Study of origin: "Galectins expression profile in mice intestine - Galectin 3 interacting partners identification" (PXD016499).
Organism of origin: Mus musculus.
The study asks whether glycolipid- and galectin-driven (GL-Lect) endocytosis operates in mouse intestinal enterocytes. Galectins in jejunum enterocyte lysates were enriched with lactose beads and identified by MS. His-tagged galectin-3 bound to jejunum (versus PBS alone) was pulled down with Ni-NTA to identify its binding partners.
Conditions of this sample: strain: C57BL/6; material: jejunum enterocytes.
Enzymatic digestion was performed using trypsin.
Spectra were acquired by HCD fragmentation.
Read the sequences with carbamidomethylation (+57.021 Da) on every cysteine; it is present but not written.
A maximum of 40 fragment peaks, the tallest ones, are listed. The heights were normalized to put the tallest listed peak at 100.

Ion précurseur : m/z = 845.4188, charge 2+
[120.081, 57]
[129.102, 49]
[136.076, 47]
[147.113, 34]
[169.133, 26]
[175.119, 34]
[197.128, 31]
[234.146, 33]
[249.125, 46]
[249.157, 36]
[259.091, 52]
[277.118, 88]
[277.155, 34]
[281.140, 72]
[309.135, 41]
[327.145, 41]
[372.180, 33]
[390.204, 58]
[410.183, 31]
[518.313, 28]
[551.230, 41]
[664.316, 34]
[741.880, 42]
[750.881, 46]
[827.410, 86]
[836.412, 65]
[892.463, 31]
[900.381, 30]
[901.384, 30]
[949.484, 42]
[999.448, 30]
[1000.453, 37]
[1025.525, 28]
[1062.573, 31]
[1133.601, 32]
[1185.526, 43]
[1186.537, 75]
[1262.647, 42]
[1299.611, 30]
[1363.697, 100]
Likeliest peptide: [Acetyl]-FHTEALTALLSDDSK
Match confidence: 0.80
Could also be: another sequence or form, probability 0.20
Assigned peaks:
m/z 120.081: F immonium
m/z 129.102: y1-H2O
m/z 147.113: y1
m/z 234.146: y2
m/z 309.135: b2-H2O
m/z 327.145: b2
m/z 410.183: b3-H2O
m/z 551.230: y5
m/z 664.316: y6
m/z 741.880: y14-H2O++
m/z 750.881: y14++
m/z 836.412: parent-H2O++
m/z 949.484: y9
m/z 1062.573: y10
m/z 1133.601: y11
m/z 1262.647: y12
m/z 1363.697: y13